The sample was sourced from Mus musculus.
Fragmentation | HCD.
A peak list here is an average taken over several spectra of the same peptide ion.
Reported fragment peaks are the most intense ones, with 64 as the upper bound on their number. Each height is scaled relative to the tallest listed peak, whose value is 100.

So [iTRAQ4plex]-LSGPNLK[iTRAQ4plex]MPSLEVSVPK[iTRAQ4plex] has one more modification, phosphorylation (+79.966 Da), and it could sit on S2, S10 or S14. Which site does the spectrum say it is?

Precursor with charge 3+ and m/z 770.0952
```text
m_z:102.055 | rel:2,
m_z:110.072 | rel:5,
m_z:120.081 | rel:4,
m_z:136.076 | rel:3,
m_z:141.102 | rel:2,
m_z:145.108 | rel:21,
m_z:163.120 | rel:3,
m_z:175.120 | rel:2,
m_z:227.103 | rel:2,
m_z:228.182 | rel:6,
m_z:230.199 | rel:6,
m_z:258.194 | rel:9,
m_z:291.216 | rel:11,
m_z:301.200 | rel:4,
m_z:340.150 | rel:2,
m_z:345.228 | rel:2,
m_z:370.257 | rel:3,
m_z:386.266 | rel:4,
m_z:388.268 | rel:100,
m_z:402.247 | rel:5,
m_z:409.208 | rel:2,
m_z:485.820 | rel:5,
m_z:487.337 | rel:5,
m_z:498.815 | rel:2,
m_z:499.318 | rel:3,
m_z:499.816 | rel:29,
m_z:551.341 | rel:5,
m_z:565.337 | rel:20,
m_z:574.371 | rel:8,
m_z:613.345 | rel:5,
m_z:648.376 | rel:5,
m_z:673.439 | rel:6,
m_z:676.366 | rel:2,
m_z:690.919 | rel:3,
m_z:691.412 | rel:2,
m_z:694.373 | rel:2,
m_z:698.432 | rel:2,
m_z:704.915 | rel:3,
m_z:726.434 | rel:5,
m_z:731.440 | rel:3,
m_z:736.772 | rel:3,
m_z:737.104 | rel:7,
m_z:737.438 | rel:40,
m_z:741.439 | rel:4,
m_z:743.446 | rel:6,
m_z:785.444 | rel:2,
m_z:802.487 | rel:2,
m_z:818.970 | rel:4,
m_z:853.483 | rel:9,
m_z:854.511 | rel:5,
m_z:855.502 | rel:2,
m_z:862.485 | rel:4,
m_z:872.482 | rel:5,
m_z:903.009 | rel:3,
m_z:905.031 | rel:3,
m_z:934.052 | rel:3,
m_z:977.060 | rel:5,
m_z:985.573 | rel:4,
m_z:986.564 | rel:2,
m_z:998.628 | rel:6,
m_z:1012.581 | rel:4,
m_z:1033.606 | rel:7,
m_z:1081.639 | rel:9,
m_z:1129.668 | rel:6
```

y4 at 574.371, y5 at 673.439 and y6 at 802.487 can be matched with the modification on S10, but not with it on S14. Ion(s) b7 2+ at 499.816, b8 2+ at 565.337 and b8 at 1129.668: match for S10, no match for S2. The residue carrying it is S10: [iTRAQ4plex]-LSGPNLK[iTRAQ4plex]MPS[Phospho]LEVSVPK[iTRAQ4plex].

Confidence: secure, 99%
Fragment assignments:
- y1, 291.22
- y2, 388.27
- y3, 487.34
- y4, 574.37
- y5, 673.44
- y6, 802.49
- b1, 258.19
- b2, 345.23
- b3, 402.25
- b5, 613.35
- b6, 726.43
- b7, 998.63
- b7 2+, 499.82
- b8, 1129.67
- b8 2+, 565.34
- y2-H2O, 370.26
- y9-H3PO4, 1081.64
- y14-H3PO4 2+, 905.03
- y16-H3PO4 2+, 977.06
- b10-H3PO4 2+, 648.38
- b11-H3PO4 2+, 704.92
- b13-H3PO4 2+, 818.97
- b14-H3PO4 2+, 862.49
- a1, 230.20
- a6, 698.43
- precursor-H3PO4 3+, 737.44
- immonium E, 102.06
- intact tag, 145.11